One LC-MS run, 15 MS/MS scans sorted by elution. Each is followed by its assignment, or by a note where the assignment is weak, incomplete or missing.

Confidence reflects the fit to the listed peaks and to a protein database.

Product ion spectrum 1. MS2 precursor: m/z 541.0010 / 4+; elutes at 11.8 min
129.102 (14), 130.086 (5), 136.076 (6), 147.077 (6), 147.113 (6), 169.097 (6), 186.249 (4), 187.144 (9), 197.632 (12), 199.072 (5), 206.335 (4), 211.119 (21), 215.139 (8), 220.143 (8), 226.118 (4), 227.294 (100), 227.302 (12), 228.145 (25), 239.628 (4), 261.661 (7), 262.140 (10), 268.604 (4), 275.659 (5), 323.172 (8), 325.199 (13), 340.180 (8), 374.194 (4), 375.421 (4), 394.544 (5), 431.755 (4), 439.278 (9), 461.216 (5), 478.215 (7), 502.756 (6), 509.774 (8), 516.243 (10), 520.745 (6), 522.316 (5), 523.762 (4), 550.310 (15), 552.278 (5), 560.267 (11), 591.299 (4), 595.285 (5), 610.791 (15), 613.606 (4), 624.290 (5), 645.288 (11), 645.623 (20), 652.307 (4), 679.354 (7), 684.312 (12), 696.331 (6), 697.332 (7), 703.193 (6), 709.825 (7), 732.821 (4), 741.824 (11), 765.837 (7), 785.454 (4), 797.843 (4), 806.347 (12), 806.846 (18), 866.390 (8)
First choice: ARPPQEDM[+15.9949]TDREQLTN[+0.9840]DK
Estimated confidence: 95%
Observed mass: 2159.975 Da
Peak identities: y1-H2O (129.10), y1-NH3 (130.09), y1 (147.11), b2-NH3 (211.12), b2 (228.15), y2 (262.14), b5 2+ (275.66), PPQ internal (323.17), b3 (325.20), b6 2+ (340.18), y4 (478.22), y8 2+ (502.76), a5 (522.32), b5 (550.31), y9 2+ (560.27), y5 (591.30), y10 2+ (610.79), y16 3+ (645.29), y16 3+ iso1 (645.62), y11-CH4SO 2+ (652.31), b6 (679.35), y11 2+ (684.31), y12-CH4SO 2+ (709.83), y12-H2O 2+ (732.82), y12 2+ (741.82), y13 2+ (806.35), y13 2+ iso1 (806.85)

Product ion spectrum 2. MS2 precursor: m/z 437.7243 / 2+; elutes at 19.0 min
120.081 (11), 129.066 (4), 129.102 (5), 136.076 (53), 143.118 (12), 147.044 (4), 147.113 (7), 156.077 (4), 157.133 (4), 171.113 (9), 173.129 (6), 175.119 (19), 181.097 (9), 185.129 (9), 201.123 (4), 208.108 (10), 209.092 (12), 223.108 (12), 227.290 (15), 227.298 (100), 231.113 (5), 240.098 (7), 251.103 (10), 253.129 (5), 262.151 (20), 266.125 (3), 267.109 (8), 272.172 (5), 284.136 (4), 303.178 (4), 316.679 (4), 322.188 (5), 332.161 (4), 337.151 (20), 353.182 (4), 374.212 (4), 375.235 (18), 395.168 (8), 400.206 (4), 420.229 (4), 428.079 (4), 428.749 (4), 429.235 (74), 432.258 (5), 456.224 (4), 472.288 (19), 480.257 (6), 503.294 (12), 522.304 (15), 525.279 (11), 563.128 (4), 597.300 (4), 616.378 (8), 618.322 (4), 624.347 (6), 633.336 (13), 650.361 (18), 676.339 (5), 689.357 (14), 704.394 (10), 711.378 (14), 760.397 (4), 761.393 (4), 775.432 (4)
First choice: YSVLQQH
Estimated confidence: 85%
Other contenders: something else (prob. 15%)
Observed mass: 873.434 Da
Peak identities: Imm-Y (136.08), y1 (156.08), a2 (223.11), b2 (251.10), y2-H2O (266.13), y2-NH3 (267.11), y2 (284.14), b3-H2O (332.16), y3-NH3 (395.17), y4 (525.28), y5 (624.35), y6 (711.38)

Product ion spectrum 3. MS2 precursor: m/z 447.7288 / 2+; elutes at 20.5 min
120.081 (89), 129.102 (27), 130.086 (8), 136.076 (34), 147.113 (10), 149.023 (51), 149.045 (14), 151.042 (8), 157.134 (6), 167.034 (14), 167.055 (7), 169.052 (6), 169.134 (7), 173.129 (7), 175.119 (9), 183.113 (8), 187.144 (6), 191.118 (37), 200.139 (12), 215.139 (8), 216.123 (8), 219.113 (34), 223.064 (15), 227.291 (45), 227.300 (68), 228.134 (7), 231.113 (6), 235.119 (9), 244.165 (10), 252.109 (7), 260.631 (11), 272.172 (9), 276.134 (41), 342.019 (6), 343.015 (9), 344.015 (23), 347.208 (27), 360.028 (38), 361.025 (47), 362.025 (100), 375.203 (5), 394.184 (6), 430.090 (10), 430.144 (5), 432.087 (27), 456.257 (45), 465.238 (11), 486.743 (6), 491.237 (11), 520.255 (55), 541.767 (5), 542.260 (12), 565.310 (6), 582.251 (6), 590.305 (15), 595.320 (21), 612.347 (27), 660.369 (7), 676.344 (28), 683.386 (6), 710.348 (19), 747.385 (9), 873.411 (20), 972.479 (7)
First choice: FAGVPTM[+15.9949]R
Estimated confidence: 85%
Other contenders: FAGVP[+15.9949]TMR (prob. 10%)
Observed mass: 893.443 Da
Peak identities (best match): Imm-F (120.08), y1 (175.12), a2 (191.12), b2 (219.11), AGV internal (228.13), y4 2+ (260.63), b3 (276.13), a4 (347.21), b4 (375.20), y4-CH4SO (456.26), y4 (520.26), y6-CH4SO (612.35), y6 (676.34), y7-CH4SO (683.39), y7 (747.39)

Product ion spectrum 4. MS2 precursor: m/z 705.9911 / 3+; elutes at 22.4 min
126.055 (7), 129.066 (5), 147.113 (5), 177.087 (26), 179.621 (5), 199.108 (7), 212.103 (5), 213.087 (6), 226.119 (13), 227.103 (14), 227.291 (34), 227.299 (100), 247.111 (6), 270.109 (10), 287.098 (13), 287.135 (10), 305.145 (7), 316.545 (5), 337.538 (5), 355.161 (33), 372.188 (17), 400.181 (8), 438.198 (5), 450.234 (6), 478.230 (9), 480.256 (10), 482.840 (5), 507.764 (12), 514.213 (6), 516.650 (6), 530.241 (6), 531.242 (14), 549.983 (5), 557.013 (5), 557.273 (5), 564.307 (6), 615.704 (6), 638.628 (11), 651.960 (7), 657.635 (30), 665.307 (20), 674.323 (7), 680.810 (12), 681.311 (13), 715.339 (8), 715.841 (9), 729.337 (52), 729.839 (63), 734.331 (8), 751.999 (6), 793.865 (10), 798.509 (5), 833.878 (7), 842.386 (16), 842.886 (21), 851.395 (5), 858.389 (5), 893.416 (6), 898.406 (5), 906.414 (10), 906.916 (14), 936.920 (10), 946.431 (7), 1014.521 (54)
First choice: GAPPPGEPGLSHSGSEQPEQTG
Estimated confidence: 90%
Observed mass: 2114.951 Da
Peak identities: b2 (129.07), y2 (177.09), b3 (226.12), y3-H2O (287.14), y3 (305.15), y5-NH3 (514.21), y5 (531.24), b16 2+ (729.34), b16 2+ iso1 (729.84), b19 2+ (906.41), b19 2+ iso1 (906.92), y19-H2O 2+ (936.92)

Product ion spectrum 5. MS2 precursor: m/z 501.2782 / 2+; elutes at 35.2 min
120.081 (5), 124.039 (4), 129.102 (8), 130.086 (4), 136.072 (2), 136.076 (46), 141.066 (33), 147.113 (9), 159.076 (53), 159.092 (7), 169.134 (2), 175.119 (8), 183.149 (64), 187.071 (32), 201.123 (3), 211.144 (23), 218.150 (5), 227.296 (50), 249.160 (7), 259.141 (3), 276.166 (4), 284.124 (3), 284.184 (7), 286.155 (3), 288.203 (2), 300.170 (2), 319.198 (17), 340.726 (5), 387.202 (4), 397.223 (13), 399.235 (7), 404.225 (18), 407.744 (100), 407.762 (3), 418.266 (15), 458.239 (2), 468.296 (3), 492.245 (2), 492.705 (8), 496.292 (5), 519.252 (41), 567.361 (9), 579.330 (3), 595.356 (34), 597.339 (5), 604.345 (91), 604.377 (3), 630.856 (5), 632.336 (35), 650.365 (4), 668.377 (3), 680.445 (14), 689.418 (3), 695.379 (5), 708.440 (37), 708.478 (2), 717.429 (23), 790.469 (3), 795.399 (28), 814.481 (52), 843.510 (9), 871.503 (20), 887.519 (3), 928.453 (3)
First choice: GEPIWVTAK as its M+1 isotope
Estimated confidence: 90%
Observed mass: 1000.542 Da (M+1 peak)
Peak identities: y1-H2O (129.10), y1-NH3 (130.09), y1 (147.11), a2 (159.08), Imm-W (159.09), PI-CO internal (183.15), b2 (187.07), y2-NH3 (201.12), PI internal (211.14), y2 (218.15), b3 (284.12), WV internal (286.16), IW internal (300.17), y3 (319.20), WVT internal (387.20), PIW internal (397.22), y7-NH3 2+ (399.24), y7 2+ (407.74), y4 (418.27), WVTA internal (458.24), PIWV internal (496.29), PIWVT internal (597.34), y5 (604.35), PIWVTA internal (668.38), y6 (717.43), y7 (814.48)

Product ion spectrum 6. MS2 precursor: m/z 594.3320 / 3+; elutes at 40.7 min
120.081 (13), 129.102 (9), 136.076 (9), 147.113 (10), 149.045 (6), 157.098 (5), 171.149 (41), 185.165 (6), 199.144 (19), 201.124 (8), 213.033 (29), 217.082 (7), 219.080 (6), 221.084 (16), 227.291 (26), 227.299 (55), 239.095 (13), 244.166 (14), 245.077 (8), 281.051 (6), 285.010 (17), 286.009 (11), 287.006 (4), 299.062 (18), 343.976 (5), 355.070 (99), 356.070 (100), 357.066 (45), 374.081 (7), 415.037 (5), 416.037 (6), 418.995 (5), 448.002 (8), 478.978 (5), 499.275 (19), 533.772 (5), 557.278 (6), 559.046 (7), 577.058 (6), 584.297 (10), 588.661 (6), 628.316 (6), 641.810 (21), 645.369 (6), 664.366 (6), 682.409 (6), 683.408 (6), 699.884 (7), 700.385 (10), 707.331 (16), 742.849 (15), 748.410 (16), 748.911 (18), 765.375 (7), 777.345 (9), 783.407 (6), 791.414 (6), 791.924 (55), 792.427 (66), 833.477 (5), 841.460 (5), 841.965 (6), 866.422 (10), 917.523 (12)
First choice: VVSPALLDRETLENPK
Estimated confidence: 90%
Observed mass: 1779.974 Da
Peak identities: y1-H2O (129.10), y1 (147.11), a2 (171.15), b2 (199.14), y2 (244.17), y13 3+ (499.28), precursor-NH3 3+ (588.66), y11 2+ (664.37), y12 2+ (699.88), y12 2+ iso1 (700.39), y13 2+ (748.41), y13 2+ iso1 (748.91), y14-NH3 2+ (783.41), y14 2+ (791.92), y14 2+ iso1 (792.43), y15 2+ (841.46), y15 2+ iso1 (841.97)

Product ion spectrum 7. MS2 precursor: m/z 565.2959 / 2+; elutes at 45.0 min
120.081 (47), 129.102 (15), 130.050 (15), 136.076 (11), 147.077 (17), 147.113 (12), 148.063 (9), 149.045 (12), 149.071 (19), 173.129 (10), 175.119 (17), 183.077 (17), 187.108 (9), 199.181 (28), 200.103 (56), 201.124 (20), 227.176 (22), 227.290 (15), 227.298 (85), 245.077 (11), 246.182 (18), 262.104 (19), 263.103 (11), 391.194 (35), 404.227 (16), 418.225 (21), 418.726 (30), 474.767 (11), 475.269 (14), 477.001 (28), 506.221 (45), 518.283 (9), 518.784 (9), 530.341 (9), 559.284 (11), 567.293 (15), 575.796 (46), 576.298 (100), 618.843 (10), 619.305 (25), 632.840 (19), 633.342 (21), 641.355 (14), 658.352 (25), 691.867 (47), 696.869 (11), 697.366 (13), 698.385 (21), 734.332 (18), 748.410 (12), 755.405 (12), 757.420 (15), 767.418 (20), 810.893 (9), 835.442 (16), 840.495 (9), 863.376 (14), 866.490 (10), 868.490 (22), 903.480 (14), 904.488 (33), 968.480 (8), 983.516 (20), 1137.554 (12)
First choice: DVDRIVGLDQ
Estimated confidence: 70%
Other contenders: something else (prob. 30%)
Observed mass: 1128.577 Da
Peak identities: y1-NH3 (130.05), y1 (147.08), a2 (187.11), y2-NH3 (245.08), y2 (262.10), b6 (698.39), b7 (755.41), a8 (840.50), b8 (868.49), b9 (983.52)

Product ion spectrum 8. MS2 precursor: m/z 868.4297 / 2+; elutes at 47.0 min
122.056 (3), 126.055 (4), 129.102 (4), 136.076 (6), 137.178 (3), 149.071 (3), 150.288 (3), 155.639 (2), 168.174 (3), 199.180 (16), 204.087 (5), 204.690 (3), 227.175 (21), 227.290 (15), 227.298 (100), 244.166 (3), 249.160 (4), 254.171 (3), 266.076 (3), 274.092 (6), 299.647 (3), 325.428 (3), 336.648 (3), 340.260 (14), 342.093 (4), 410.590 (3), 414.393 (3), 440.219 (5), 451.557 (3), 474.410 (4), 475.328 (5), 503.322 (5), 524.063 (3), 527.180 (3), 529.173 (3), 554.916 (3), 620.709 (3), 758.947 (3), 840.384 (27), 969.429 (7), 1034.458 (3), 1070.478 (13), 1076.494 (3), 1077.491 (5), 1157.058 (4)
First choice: IILYYTEPGSHVSQE
Estimated confidence: 90%
Observed mass: 1734.845 Da
Peak identities: Imm-Y (136.08), a2 (199.18), b2 (227.18), b3 (340.26), LYY internal (440.22), a4 (475.33), b4 (503.32), y8 (840.38), y9 (969.43), y10 (1070.48)

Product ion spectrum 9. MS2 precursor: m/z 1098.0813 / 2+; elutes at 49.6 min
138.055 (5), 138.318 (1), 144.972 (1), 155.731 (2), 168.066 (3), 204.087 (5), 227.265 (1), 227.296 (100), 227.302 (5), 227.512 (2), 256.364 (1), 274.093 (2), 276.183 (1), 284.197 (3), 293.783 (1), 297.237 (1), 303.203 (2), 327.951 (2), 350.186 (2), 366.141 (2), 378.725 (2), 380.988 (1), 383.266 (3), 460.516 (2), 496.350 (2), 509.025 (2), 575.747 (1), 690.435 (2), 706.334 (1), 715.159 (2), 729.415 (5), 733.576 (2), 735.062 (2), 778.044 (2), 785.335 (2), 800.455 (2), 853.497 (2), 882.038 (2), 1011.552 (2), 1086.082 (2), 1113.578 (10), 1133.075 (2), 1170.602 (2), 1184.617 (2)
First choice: LVAVINSAQDAPSEAPTEVGVK
Estimated confidence: 90%
Observed mass: 2194.148 Da
Peak identities: b3 (284.20), y3 (303.20), b4 (383.27), b5 (496.35), y7 (729.42), y8 (800.46), b10 (1011.55), y11 (1113.58), y12 (1184.62)

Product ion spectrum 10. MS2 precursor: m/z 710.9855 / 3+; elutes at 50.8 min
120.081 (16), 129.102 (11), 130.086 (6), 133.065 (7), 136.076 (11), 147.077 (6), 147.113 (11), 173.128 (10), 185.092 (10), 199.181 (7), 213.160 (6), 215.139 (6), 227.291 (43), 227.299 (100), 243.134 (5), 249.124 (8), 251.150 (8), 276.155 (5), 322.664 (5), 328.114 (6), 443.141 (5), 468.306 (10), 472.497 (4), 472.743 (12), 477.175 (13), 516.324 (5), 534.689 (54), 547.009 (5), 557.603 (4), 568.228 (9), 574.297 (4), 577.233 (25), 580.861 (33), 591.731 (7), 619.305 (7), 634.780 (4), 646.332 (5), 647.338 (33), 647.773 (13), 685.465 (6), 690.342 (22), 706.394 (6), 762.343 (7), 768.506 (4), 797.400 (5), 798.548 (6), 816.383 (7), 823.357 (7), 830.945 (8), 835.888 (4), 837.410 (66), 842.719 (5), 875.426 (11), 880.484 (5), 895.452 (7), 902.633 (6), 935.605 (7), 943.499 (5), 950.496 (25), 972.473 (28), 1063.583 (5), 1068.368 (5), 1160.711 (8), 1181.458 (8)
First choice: DPDDHTVC[+47.9847]HLLFANQTEK
Estimated confidence: 80%
Other contenders: something else (prob. 20%)
Observed mass: 2129.935 Da
Peak identities: Imm-F (120.08), y1-H2O (129.10), y1-NH3 (130.09), y1 (147.11), a2 (185.09), y2 (276.16), b3 (328.11), b4 (443.14), b9 2+ (534.69), y5 (619.31), b11 2+ (647.77), y6 (690.34), y7 (837.41), y8 (950.50), y9 (1063.58), b9 (1068.37), b10 (1181.46)

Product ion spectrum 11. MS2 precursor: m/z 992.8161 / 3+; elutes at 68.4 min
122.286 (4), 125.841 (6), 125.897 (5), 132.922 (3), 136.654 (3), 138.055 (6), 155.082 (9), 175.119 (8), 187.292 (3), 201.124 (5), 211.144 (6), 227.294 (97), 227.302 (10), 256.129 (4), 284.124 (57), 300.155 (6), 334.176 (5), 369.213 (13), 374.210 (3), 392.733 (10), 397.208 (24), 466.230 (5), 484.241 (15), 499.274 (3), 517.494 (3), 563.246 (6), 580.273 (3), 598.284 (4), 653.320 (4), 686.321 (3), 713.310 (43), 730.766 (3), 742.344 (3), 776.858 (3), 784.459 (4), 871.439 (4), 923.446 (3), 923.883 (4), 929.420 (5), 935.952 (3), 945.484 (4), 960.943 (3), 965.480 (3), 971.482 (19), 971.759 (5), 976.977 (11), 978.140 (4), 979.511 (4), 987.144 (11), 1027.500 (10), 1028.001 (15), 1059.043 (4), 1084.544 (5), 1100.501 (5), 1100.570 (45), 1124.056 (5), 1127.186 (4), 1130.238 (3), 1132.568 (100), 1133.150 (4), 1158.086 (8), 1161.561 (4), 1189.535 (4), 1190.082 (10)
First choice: PGEISNDPITFNTNLM[+15.9949]GYPDRPGWLR
Estimated confidence: 90%
Observed mass: 2975.426 Da
Peak identities: b2 (155.08), y1 (175.12), IS internal (201.12), PI internal (211.14), a3 (256.13), b3 (284.12), GEI internal (300.16), a4 (369.21), y6 2+ (392.73), b4 (397.21), b5-H2O (466.23), b5 (484.24), b6-H2O (580.27), b6 (598.28), b7 (713.31), y6 (784.46), b9 (923.45), precursor-CH4SO 3+ (971.48), y16 2+ (976.98), y8-NH3 (979.51), precursor-NH3 3+ (987.14), y17 2+ (1027.50), y17 2+ iso1 (1028.00), y19-CH4SO 2+ (1100.57), y19-NH3 2+ (1124.06), y19 2+ (1132.57), y20-CH4SO 2+ (1158.09), y20 2+ (1190.08)

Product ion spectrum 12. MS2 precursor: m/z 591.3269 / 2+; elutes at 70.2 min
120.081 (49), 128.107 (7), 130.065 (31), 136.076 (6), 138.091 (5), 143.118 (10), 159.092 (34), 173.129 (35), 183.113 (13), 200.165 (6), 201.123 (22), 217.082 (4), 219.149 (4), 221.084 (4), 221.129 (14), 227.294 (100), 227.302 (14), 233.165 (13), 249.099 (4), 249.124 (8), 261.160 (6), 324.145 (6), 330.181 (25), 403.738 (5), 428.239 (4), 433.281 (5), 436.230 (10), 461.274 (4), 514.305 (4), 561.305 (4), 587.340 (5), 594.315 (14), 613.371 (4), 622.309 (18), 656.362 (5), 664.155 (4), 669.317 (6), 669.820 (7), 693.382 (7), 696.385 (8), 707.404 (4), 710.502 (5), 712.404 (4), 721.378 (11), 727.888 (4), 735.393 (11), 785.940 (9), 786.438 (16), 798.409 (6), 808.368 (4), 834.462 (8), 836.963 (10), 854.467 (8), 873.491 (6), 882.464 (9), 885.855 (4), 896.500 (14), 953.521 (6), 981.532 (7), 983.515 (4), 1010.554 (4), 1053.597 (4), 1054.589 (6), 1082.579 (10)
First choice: VTVGGFIFWR
Estimated confidence: 65%
Other contenders: something else (prob. 35%)
Observed mass: 1180.639 Da
Peak identities: Imm-F (120.08), Imm-W (159.09), a2 (173.13), b2-H2O (183.11), b2 (201.12), b6 (561.31), y7 (882.46), y8 (981.53), y9 (1082.58)

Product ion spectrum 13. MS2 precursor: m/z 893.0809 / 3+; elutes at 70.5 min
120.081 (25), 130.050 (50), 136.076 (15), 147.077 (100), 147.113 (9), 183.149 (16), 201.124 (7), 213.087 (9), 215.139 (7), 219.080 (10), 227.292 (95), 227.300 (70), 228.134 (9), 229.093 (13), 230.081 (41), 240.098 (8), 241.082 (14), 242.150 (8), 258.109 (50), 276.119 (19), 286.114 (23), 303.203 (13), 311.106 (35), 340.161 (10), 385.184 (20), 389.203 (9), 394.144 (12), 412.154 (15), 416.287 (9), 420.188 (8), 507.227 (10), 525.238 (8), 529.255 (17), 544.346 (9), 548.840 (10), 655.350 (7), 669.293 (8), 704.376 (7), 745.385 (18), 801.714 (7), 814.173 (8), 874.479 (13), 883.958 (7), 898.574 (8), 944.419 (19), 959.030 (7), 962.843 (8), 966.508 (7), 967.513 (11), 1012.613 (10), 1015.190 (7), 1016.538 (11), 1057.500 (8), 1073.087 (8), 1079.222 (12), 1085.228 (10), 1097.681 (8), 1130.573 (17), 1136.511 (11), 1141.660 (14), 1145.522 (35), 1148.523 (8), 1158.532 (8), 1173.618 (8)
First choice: YM[+15.9949]TISGFQIEETIDRETSGNLEQ
Estimated confidence: 90%
Observed mass: 2676.221 Da
Peak identities: Imm-F (120.08), y1-NH3 (130.05), Imm-Y (136.08), y1 (147.08), y2-H2O (258.11), y2 (276.12), b2 (311.11), y3 (389.20), b3-H2O (394.14), b3 (412.15), SGFQ internal (420.19), b4-H2O (507.23), b4 (525.24), b6 (669.29), b8 (944.42), b9 (1057.50), b20-NH3 2+ (1136.51), y10 (1148.52)

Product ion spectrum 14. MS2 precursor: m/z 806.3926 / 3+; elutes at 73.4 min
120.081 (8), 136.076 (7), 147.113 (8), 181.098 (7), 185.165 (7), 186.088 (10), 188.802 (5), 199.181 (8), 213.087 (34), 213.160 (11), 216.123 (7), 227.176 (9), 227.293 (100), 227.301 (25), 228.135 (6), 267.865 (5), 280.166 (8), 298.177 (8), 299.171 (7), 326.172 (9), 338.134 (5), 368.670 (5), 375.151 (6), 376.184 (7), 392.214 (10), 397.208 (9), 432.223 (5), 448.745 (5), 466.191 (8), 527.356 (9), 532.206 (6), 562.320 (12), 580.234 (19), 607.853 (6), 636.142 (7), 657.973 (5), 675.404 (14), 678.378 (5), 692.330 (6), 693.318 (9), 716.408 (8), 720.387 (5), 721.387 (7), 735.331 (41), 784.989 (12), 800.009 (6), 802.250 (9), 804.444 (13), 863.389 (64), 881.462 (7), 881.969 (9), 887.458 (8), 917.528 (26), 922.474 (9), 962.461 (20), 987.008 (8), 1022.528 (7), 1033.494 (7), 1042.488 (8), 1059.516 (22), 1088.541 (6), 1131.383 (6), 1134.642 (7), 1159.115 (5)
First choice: VLGDLNQDGFPDIAVGAPFDGDGK
Estimated confidence: 90%
Observed mass: 2416.156 Da
Peak identities: Imm-F (120.08), y1 (147.11), a2 (185.17), b2 (213.16), AVG internal (228.14), AVGA internal (299.17), PDI internal (326.17), y4 (376.18), PDIA internal (397.21), PFDGD internal (532.21), y7 (735.33), y9 (863.39), y10 (962.46), y11 (1033.49), b10-NH3 (1042.49), b10 (1059.52)

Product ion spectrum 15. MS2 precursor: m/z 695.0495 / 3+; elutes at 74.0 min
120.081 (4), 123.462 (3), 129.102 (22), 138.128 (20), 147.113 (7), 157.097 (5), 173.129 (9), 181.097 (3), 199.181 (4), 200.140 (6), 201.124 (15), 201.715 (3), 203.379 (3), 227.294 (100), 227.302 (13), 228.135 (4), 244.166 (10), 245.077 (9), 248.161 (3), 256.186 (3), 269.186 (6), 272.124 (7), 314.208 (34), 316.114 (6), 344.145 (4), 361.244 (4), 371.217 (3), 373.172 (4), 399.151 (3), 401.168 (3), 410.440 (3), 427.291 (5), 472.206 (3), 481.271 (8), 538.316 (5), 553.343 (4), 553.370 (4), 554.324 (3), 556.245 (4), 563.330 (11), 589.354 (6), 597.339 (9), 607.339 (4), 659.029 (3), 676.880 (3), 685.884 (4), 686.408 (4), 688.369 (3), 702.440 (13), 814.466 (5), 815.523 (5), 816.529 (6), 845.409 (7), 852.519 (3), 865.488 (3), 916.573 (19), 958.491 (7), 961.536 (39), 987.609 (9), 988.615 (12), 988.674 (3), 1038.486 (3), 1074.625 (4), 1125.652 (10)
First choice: NLVM[+15.9949]EELLPTLQTDLLPK
Estimated confidence: 80%
Other contenders: something else (prob. 20%)
Observed mass: 2082.127 Da
Peak identities: y1-H2O (129.10), y1 (147.11), a2 (200.14), b2 (228.14), y2 (244.17), y10-H2O 2+ (554.32), y10 2+ (563.33), y6 (686.41), y7 (814.47), b7 (845.41), b8 (958.49), y10 (1125.65)

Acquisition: organism=Homo sapiens. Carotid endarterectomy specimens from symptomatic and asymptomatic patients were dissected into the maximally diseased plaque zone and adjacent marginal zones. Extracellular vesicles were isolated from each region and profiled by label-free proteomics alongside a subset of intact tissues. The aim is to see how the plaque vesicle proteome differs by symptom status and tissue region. Enzymatic digestion was performed using trypsin. Instrument: Orbitrap Exploris 480; fragmentation: HCD.